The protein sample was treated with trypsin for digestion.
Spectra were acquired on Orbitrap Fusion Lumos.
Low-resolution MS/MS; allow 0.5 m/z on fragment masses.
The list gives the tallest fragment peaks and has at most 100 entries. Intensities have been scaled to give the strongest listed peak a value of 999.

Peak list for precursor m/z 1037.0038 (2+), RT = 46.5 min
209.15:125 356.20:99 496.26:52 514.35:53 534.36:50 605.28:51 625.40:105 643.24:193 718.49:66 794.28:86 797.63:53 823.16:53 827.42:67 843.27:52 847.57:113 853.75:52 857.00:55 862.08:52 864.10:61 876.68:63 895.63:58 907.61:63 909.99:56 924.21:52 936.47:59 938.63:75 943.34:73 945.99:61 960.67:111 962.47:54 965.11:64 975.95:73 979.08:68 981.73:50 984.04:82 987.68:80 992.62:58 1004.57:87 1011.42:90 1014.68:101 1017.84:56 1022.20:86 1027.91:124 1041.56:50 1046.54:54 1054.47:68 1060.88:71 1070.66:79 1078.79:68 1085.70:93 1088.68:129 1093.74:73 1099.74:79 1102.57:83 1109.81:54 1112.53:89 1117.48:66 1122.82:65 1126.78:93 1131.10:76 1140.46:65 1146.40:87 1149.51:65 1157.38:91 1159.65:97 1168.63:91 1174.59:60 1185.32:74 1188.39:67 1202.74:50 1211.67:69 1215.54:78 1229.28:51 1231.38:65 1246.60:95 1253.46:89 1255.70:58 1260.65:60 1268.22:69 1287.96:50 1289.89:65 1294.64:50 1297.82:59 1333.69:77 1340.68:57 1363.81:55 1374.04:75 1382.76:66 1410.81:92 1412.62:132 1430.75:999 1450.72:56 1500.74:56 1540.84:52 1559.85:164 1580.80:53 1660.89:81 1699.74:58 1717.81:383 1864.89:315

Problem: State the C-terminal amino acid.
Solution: That is arginine (R).

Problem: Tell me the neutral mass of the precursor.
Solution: 2071.993 Da [(m/z − 1.00728) × 2].

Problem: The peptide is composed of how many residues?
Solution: 20 residues in total.

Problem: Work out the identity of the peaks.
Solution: 209.15 is b2 | 356.20 is b3 | 496.26 is b5-18 | 514.35 is b5 | 534.36 is y5 | 605.28 is y6 | 625.40 is b6-18 | 643.24 is b6 | 718.49 is y7 | 827.42 is b8 | 847.57 is y8 | 960.67 is y9 | 1027.91 is precursor-18(2+) | 1070.66 is y10-18 | 1088.68 is y10 | 1159.65 is y11 | 1246.60 is y12 | 1333.69 is y13 | 1412.62 is y14-18 | 1430.75 is y14 | 1450.72 is b14-18 | 1559.85 is y15 | 1660.89 is y16 | 1699.74 is y17-18 | 1717.81 is y17 | 1864.89 is y18

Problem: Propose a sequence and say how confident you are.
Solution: {"AHFGTEPSSAQIELASSQGR": 0.99}